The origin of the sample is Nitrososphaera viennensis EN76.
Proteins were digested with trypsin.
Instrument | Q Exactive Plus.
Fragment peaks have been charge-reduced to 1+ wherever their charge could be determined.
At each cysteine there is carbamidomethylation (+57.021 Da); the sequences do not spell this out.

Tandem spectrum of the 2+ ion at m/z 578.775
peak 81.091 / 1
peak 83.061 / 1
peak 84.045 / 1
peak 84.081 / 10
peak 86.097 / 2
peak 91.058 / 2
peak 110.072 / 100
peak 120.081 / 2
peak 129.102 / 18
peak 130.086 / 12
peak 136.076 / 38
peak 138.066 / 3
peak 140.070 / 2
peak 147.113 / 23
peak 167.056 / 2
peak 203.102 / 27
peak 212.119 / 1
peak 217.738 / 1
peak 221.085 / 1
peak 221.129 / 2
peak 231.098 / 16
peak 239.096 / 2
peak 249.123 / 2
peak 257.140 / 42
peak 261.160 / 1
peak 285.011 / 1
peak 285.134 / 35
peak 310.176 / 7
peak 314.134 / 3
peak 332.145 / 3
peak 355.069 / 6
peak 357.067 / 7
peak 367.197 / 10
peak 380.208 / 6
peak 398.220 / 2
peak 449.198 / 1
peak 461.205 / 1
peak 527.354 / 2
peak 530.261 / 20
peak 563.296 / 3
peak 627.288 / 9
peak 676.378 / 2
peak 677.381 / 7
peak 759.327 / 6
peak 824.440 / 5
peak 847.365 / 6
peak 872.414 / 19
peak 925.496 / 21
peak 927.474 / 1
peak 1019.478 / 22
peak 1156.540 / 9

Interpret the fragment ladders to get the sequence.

Charge 2+ and m/z 578.775 put the neutral mass of the precursor at 1155.535 Da.

y ladder, read from the C-terminal end, beginning with water plus a proton (19.018):
y1 147.113: +128.095 = K
y2 310.176: +163.063 = Y
y3 367.197: +57.021 = G
y4 530.261: +163.064 = Y
y6 759.327: +229.066 = a gap that could be D + N
y7 872.414: +113.087 = L/I
y8 1019.478: +147.064 = F
What is left from the last y ion to MH+: 137.06 = H

The b ladder begins at 1.007 (a proton) and is read from the N-terminus:
b2 285.134: +284.127 = a gap that could be F + H
b3 398.220: +113.086 = L/I
b5 627.288: +229.068 = a gap that could be D + N
b7 847.365: +220.077 = a gap that could be G + Y
(MH+ - H2O) less the final b ion: 291.17 = a gap that could be K + Y

Result: HFL[229.068 Da]YGYK, incomplete where a mass is shown. Each L may be isoleucine.

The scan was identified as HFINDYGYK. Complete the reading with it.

229.068 = ND (calculated 229.070)
Whole peptide: calculated 1155.535 Da, measured 1155.535.

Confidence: high
Fragment matches: 84.081 -> Imm-K-NH3 | 86.097 -> Imm-L/I | 110.072 -> Imm-H | 120.081 -> Imm-F | 129.102 -> y1-H2O | 130.086 -> y1-NH3 | 136.076 -> Imm-Y | 147.113 -> y1 | 257.140 -> a2 | 261.160 -> internal-FI | 285.134 -> b2 | 310.176 -> y2 | 367.197 -> y3 | 380.208 -> b3-H2O | 398.220 -> b3 | 530.261 -> y4 | 627.288 -> b5 | 759.327 -> y6 | 847.365 -> b7 | 872.414 -> y7 | 1019.478 -> y8 | 1156.540 -> precursor